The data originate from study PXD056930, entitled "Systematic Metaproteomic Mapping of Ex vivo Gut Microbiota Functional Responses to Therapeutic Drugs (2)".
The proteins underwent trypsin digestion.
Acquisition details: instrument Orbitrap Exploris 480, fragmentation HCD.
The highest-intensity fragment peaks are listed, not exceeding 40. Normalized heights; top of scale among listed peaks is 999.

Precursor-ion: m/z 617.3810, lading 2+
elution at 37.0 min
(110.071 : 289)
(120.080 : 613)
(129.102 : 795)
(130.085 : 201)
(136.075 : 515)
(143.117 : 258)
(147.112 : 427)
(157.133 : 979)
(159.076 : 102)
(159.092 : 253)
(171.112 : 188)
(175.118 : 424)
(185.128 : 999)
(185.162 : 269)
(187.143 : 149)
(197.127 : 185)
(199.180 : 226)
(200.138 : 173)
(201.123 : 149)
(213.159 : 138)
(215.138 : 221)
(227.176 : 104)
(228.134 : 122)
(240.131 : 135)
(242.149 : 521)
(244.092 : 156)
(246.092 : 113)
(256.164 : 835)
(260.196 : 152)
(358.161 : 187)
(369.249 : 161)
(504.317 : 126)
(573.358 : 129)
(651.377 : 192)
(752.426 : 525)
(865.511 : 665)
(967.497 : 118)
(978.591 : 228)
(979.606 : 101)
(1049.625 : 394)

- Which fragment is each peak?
  Imm-F at 120.080, y1-H2O+ at 129.102, y1-NH3+ at 130.085, y1+ at 147.112, a2+ at 157.133, b2+ at 185.128, int(LT-CO) at 187.143, int(LT-H2O) at 197.127, int(IL-CO) at 199.180, int(LT) at 215.138, int(IL) at 227.176, b3+ at 256.164, b4+ at 369.249, y4+ at 504.317, y5+ at 651.377, y6+ at 752.426, y7+ at 865.511, y8+ at 978.591, y9+ at 1049.625

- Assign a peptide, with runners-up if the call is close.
  1. ALAILTFTQKK (0.99)

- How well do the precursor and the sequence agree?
  Error in ppm: -1.5 (calculated m/z 617.3819).

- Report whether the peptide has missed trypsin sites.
  1: after K10.

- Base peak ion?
  The ion observed at m/z 185.128 is b2+. It represents the first 2 residues (AL), charge 1+.